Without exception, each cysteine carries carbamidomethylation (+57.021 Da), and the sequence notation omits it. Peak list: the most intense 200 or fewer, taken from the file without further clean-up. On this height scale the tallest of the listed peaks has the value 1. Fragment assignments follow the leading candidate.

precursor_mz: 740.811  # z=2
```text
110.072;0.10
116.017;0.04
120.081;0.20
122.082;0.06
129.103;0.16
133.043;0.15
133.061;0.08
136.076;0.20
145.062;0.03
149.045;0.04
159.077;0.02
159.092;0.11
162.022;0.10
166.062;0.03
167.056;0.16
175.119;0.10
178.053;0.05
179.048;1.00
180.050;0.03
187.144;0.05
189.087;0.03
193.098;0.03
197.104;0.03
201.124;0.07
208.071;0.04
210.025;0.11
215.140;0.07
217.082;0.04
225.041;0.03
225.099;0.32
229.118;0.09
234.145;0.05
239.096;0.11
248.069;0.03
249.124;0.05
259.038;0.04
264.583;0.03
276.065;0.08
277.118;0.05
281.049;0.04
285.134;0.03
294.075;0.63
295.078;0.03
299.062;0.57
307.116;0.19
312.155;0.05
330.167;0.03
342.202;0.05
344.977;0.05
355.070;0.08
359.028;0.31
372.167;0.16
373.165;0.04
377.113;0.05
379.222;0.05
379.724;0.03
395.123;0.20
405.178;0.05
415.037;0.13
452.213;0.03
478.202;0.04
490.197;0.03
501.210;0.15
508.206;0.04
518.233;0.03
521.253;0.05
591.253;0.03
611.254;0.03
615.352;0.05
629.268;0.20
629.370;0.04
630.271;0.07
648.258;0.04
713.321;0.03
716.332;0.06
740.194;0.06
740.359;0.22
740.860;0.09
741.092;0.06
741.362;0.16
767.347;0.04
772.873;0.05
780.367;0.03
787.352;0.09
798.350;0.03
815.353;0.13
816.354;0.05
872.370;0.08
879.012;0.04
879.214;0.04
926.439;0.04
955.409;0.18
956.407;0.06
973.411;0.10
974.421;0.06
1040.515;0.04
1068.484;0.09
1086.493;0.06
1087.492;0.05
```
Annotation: [(179.048, "y1 +C"), (294.075, "y2 +D"), (395.123, "y3 +T"), (508.206, "y4 +L"), (225.099, "b2 +SH"), (372.167, "b3 +F"), (501.210, "b4 +E"), (629.268, "b5 +Q"), (815.353, "b6 +W"), (872.370, "b7 +G"), (973.411, "b8 +T"), (1086.493, "b9 +L"), (276.065, "y2-H2O"), (377.113, "y3-H2O"), (490.197, "y4-H2O"), (611.254, "b5-H2O"), (955.409, "b8-H2O"), (478.202, "b8-H2O 2+"), (1068.484, "b9-H2O"), (197.104, "a2"), (787.352, "a6"), (159.077, "int(GT)"), (187.144, "int(TL-CO)"), (189.087, "int(TD-CO)"), (215.140, "int(TL)"), (217.082, "int(TD)"), (249.124, "int(FE-CO)"), (277.118, "int(FE)"), (285.134, "int(HF)"), (312.155, "int(LTD-H2O)"), (330.167, "int(LTD)"), (405.178, "int(FEQ)"), (591.253, "int(FEQW)"), (110.072, "immonium H"), (120.081, "immonium F"), (133.043, "immonium C(cam)"), (159.092, "immonium W"), (180.050, "y1 iso1"), (295.078, "y2 iso1"), (630.271, "b5 iso1"), (816.354, "b6 iso1"), (956.407, "b8-H2O iso1"), (974.421, "b8 iso1"), (1087.492, "b9 iso1")]
Candidate peptides:
1. SHFEQWGTLTDC (99%)
Modifications: only the fixed ones
Formula: C64H89N17O22S
Bond coverage: 10 of 11
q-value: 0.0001
Observed mass: 1479.607 Da
Termini: one end was not made by the enzyme
Residues whose order the peaks leave open: S1-H2

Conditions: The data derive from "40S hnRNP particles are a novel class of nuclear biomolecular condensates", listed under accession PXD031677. The sample under study is from Homo sapiens. Digest: trypsin.